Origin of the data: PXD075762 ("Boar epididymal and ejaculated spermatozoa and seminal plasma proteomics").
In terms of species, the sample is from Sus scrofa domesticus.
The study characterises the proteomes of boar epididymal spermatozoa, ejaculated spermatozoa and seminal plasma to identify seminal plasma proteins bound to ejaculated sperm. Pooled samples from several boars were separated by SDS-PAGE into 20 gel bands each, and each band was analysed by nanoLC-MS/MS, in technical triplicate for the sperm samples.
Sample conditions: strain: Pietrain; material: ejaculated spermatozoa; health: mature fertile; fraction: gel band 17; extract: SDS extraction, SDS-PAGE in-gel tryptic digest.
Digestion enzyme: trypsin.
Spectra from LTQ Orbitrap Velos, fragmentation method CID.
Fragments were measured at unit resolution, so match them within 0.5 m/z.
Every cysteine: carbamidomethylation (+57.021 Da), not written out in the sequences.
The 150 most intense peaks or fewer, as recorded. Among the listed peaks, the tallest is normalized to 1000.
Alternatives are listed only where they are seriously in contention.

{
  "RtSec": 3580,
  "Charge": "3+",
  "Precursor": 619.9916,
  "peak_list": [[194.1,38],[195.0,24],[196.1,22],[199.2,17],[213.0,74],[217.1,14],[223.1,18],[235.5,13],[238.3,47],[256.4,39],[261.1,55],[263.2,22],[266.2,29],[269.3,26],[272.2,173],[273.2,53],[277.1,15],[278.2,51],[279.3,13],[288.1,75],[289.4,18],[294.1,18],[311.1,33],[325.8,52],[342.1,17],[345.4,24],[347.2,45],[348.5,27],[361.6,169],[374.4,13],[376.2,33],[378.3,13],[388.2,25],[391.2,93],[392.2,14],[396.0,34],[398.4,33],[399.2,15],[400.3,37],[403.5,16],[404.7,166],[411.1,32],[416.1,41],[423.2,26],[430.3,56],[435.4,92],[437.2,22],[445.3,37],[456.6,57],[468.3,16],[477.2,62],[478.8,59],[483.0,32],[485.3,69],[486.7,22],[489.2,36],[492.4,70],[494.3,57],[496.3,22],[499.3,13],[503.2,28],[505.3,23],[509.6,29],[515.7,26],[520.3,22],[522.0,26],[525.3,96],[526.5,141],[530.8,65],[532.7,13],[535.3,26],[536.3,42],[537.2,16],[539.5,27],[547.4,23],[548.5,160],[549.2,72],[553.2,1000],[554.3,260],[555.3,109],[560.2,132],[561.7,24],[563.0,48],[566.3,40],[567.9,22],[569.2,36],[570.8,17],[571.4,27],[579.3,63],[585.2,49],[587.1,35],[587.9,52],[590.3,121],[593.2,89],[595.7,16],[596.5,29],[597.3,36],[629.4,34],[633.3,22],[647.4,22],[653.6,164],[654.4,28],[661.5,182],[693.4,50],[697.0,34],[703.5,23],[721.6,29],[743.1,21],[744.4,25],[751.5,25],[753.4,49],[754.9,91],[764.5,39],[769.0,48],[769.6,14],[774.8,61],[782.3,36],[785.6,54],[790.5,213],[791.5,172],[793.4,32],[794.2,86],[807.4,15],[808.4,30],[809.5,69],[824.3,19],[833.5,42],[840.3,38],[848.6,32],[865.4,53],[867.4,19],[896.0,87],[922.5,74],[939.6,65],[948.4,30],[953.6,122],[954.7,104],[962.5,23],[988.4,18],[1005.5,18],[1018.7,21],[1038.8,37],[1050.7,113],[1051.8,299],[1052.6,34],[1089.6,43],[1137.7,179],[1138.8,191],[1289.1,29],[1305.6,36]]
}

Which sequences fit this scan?
RDSGHPASPYEIIFLR
Estimated confidence: 0.99
Runners-up: none

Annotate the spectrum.
553.2 = b(5), 554.3 = b(5) iso1, 790.5 = y(6), 661.5 = y(5), 1137.7 = y(9), 272.2 = b(2), 361.6 = b(7)²⁺, 404.7 = b(8)²⁺, 653.6 = y(11)²⁺, 548.5 = y(4), 953.6 = y(7), 590.3 = b(11)-H2O²⁺, 1050.7 = y(8), 525.3 = a(5), 435.4 = y(3), 794.2 = y(14)²⁺, 536.3 = b(5)-NH3, 808.4 = b(8), 633.3 = b(6)-NH3, 537.2 = b(5)-NH3 iso1